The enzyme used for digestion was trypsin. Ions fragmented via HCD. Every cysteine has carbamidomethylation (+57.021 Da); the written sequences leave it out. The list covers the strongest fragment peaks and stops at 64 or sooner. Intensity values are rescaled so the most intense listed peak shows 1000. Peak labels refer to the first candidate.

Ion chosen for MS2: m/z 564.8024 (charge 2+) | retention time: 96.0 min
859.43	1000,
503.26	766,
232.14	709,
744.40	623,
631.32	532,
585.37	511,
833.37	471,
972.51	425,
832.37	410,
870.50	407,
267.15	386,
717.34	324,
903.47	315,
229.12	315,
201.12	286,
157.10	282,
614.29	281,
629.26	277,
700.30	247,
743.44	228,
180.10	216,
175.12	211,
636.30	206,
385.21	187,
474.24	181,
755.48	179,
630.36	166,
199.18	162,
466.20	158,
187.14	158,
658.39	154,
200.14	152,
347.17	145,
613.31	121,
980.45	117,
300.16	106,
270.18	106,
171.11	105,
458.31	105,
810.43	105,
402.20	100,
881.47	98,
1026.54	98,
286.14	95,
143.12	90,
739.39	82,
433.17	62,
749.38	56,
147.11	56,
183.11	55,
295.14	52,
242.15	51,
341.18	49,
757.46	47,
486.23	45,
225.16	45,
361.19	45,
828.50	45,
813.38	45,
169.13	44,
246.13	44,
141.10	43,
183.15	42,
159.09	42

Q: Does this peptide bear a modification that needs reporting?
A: Yes, the peptide carries deamidation on N9.

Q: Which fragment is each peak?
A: 859.43: y8, 503.26: y5, 232.14: y2, 744.40: y7, 631.32: y6, 972.51: y9, 229.12: internal LD, 201.12: internal LD-CO, 157.10: b2, 614.29: y6-NH3, 175.12: y1, 385.21: b4, 347.17: y3, 270.18: b3, 242.15: internal LQ, 486.23: y5-NH3

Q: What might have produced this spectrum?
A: GVLDLQGVN(deam)GR
Est. probability: 0.99

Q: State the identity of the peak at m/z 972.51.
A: The ion at m/z 972.51 is y9, corresponding to the last 9 residues (LDLQGVNGR), charge 1+.

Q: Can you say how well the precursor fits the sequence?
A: The error is -2.9 ppm, given a calculated m/z of 564.8040.

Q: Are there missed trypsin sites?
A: No site was missed.